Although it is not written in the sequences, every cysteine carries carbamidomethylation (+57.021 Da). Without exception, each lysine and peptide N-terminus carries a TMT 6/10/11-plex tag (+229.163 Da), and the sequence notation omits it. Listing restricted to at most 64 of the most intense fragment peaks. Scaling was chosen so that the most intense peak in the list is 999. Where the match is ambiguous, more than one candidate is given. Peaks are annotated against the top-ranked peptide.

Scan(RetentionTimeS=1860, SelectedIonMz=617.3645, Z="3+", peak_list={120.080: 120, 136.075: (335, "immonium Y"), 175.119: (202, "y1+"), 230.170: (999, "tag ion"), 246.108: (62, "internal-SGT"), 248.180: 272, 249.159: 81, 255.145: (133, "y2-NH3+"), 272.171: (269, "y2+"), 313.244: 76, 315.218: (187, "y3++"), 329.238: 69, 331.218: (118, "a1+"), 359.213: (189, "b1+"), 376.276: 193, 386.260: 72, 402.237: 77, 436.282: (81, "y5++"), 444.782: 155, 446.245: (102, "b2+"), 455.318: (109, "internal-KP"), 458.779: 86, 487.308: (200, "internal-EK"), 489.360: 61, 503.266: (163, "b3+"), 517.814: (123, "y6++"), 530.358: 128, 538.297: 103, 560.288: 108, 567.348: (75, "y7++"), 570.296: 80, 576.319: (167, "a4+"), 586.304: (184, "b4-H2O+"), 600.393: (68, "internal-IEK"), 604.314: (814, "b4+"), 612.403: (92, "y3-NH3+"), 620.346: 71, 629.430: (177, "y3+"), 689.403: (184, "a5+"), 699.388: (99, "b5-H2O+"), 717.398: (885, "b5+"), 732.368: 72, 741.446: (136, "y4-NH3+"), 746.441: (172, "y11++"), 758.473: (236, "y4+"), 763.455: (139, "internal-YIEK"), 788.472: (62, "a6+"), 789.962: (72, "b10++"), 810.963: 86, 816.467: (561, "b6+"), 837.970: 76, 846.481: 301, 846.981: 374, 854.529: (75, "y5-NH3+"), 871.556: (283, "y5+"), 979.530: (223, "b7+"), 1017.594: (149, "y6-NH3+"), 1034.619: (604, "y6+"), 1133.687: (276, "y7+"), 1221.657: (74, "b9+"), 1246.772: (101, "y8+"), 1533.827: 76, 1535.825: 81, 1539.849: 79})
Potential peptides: {"ESGTLVYIEKPR": 0.99}
Modifications: only the fixed ones | Calculated monoisotopic mass: 1849.0715 Da | Precursor error: +0.1 ppm | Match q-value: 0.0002 | Measured neutral mass: 1849.072 Da | Stretches of unproven order: none

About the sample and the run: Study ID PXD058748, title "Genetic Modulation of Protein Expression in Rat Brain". Origin (species): Rattus norvegicus. Sample conditions: material: whole brain. Cleavage enzyme: trypsin. For these measurements the instrument was Orbitrap Fusion and fragmentation was done by HCD.